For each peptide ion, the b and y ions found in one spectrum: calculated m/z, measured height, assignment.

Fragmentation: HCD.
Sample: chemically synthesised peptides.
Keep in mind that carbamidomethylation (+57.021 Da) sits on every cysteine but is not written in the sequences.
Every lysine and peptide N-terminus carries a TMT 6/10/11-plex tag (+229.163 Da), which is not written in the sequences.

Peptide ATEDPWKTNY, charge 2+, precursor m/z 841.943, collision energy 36
182.081 (2) [y1]
301.207 (16) [b1]
402.255 (8) [b2]
531.298 (13) [b3]
643.861 (11) [b7^2]
646.325 (100) [b4]
694.385 (4) [b8^2]
743.377 (6) [b5]
751.406 (8) [b9^2]
754.430 (17) [y4]
929.457 (8) [b6]
940.509 (6) [y5]
1037.562 (74) [y6]
1152.589 (5) [y7]
1382.679 (3) [y9]

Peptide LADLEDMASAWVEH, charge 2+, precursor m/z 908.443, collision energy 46
156.077 (95) [y1]
285.119 (10) [y2]
343.254 (29) [b1]
384.188 (4) [y3]
414.291 (20) [b2]
529.318 (94) [b3]
642.402 (27) [b4]
771.445 (18) [b5]
886.472 (100) [b6]
1017.512 (15) [b7]
1088.550 (10) [b8]
1175.582 (6) [b9]
1246.619 (1) [b10]

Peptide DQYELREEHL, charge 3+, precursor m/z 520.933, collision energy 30
132.102 (19) [y1]
269.161 (15) [y2]
342.177 (4) [y5^2]
345.197 (14) [b1]
398.203 (4) [y3]
398.719 (50) [y6^2]
463.241 (2) [y7^2]
473.256 (14) [b2]
517.777 (6) [b6^2]
527.246 (2) [y4]
582.298 (15) [b7^2]
608.801 (4) [y9^2]
636.319 (5) [b3]
646.820 (100) [b8^2]
683.347 (1) [y5]
715.349 (53) [b9^2]
765.362 (14) [b4]
796.431 (2) [y6]